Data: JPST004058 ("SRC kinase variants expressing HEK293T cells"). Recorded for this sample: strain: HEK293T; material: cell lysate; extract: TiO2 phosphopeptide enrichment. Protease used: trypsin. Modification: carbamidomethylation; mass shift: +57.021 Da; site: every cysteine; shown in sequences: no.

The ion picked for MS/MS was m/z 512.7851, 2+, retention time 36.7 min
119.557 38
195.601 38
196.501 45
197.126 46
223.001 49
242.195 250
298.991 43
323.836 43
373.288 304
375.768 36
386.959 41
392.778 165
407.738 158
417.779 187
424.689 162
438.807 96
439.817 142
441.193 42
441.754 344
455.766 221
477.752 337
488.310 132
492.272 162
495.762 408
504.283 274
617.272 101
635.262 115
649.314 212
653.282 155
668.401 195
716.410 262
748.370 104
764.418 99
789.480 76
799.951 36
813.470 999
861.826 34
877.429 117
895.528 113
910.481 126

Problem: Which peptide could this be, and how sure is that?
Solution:
  NPPIDDLIK | 0.98

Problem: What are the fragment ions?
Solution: 373.288 (y3) | 455.766 (y8 2+) | 488.310 (y4) | 504.283 (prec-NH3 2+) | 635.262 (b6-NH3) | 716.410 (y6) | 813.470 (y7)